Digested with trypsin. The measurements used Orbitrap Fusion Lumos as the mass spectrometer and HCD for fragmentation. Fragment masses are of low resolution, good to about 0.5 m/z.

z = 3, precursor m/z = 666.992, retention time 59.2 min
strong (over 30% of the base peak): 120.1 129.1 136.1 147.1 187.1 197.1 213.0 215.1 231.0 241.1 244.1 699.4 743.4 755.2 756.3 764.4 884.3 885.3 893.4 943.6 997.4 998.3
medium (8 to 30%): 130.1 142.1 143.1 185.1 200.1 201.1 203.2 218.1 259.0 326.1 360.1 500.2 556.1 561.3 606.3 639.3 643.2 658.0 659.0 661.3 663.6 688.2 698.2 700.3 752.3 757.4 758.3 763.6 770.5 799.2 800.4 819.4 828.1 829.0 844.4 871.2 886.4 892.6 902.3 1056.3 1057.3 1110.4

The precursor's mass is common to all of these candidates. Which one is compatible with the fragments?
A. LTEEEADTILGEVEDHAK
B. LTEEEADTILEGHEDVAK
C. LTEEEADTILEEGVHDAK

B.

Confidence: 99%
Peak identities: 129.1 [y1-H2O] | 147.1 [y1] | 187.1 [a2] | 197.1 [b2-H2O] | 200.1 [y2-H2O] | 215.1 [b2] | 218.1 [y2] | 326.1 [b3-H2O] | 561.3 [y5] | 606.3 [y11++] | 661.3 [precursor-H2O+++] | 698.2 [y6] | 699.4 [y13++] | 755.2 [y7] | 756.3 [y7 M+1] | 819.4 [y15-H2O++] | 884.3 [y8] | 885.3 [y8 M+1] | 893.4 [y16++] | 943.6 [y17++] | 997.4 [y9] | 998.3 [y9 M+1] | 1110.4 [y10]